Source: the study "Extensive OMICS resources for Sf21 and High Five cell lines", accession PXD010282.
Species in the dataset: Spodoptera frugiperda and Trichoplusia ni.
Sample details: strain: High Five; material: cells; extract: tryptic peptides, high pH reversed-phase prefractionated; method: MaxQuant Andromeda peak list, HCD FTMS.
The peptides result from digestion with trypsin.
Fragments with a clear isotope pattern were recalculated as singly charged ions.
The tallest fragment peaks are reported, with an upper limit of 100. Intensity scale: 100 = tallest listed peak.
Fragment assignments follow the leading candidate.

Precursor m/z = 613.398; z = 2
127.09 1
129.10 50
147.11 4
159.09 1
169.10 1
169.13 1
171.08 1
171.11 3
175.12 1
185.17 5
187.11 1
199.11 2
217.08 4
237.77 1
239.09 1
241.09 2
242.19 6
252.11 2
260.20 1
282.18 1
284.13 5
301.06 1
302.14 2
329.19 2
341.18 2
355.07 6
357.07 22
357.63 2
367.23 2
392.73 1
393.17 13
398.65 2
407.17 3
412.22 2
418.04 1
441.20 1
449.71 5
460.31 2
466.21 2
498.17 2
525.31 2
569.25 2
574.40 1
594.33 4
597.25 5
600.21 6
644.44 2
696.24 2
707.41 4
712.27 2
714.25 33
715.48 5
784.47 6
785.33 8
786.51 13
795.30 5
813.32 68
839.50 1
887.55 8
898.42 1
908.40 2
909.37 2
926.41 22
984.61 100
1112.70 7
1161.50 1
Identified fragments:
  129.10 y1-H2O
  147.11 y1
  242.19 b2
  260.20 y2
  341.18 internal PTAA
  412.22 internal PTAAA
  460.31 y4
  525.31 internal PTAAAL
  644.44 y6
  715.48 y7
  786.51 y8
  887.55 y9
  984.61 y10
  1112.70 y11
Candidate: IKPTAAALSLIK
Confidence in the match: 0.99
Formula: C57H104N14O15
Monoisotopic mass: 1224.7806 Da
Bonds covered: 9 of 11
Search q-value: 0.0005